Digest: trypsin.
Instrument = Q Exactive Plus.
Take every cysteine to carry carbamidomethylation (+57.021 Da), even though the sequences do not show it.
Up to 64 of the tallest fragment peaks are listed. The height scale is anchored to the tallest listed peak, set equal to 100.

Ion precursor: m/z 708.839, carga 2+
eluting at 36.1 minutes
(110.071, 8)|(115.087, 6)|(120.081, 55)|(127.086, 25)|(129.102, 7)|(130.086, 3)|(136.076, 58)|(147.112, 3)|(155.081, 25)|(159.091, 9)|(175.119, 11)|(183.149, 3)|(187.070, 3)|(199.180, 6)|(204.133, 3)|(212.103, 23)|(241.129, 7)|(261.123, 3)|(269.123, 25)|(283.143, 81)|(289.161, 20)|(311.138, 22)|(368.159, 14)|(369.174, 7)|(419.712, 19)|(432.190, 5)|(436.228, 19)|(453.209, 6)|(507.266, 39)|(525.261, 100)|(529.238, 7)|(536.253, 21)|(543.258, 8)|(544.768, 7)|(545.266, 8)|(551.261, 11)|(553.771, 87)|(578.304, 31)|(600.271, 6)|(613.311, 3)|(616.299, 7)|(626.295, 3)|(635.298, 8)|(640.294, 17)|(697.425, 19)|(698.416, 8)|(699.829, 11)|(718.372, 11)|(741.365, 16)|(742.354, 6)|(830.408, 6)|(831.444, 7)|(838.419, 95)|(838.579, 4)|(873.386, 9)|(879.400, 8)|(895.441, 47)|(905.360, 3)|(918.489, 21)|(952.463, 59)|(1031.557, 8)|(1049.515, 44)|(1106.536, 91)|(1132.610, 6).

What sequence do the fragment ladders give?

The precursor at m/z 708.839, charge 2+, has a neutral mass of 1415.663 Da.

y ladder from the C-terminus, baseline water + proton = 19.018:
y1 175.119: +156.101 = R
y 289.161: +114.042 = perhaps N, or G + G
y 436.228: +147.067 = F
y 507.266: +71.038 = A
y 578.304: +71.038 = A
y 741.365: +163.061 = Y
y 838.419: +97.054 = P
y 895.441: +57.022 = G
y 952.463: +57.022 = G
y 1049.515: +97.052 = P
y 1106.536: +57.021 = G
What is left from the last y ion to MH+: 310.13 = a gap (could be F + Y, in either order)

In the b series, reading runs from the N-terminus and begins at a proton (1.007):
b2 311.138: +310.131 = a gap (could be F + Y, in either order)
b3 368.159: +57.021 = G

Together the steps give {310.131}GPGGPYAAF{114.042}R, with each open stretch written as its mass.

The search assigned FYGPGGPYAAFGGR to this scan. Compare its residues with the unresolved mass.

310.131 = FY (calculated 310.132)
114.042 = GG (calculated 114.043)
Its calculated mass is 1415.662 Da, and the precursor gives 1415.663.

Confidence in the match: 0.99
Peak identities: imm F at 120.08, int(GP-CO) at 127.09, imm Y at 136.08, int(GP) at 155.08, y1 at 175.12, int(GPG) at 212.10, int(PY) at 261.12, int(GPGG) at 269.12, a2 at 283.14, y3 at 289.16, b2 at 311.14, b3 at 368.16, y8 2+ at 419.71, y4 at 436.23, int(YAAF) at 453.21, y5 at 507.27, y11 2+ at 525.26, int(PGGPYA) at 543.26, y12 2+ at 553.77, y6 at 578.30, y13 2+ at 635.30, prec-H2O 2+ at 699.83, y7 at 741.37, y8 at 838.42, y9 at 895.44, y10 at 952.46, y11 at 1049.52, y12 at 1106.54